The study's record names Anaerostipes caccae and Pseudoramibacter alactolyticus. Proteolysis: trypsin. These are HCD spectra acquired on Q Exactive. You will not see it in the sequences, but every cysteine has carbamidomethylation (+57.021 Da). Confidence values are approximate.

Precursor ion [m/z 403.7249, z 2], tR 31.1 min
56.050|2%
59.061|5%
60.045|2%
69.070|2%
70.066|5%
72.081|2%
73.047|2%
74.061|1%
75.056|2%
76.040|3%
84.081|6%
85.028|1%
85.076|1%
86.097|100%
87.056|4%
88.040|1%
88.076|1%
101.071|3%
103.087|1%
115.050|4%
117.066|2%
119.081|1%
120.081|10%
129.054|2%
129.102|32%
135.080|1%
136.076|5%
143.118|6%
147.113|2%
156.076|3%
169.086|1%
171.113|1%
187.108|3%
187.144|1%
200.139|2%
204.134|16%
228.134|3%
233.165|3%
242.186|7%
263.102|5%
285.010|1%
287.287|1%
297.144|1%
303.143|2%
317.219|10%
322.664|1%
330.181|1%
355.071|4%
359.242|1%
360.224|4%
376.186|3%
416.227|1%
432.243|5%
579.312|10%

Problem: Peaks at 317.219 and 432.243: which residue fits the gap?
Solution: Observed difference: 115.024. Matching residue: aspartate (D). Residue mass: 115.027.

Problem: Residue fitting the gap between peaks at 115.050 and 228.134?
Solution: For a gap of 113.084, the match is leucine or isoleucine (L/I), with residue mass 113.084.

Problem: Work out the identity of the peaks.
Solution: imm. L/I at 86.097; y2 at 204.134; y5 at 579.312; y3 at 317.219; imm. F at 120.081; int. LK at 242.186; imm. K-NH3 at 84.081; int. GI-CO at 143.118; y4 at 432.243; int. FD at 263.102; b2 at 115.050; a2 at 87.056; b3 at 228.134; y1 at 76.040; int. IFD at 376.186; y2-NH3 at 187.108; a3 at 200.139; imm. D at 88.040; int. GI at 171.113

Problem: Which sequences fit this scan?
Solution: GGIFDLKG
Probability correct: 99%
Runners-up: none

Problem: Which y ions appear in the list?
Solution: y1, y2, y3, y4 and y5.

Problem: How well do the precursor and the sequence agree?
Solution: A theoretical m/z of 403.7240 puts the error at +2.3 ppm.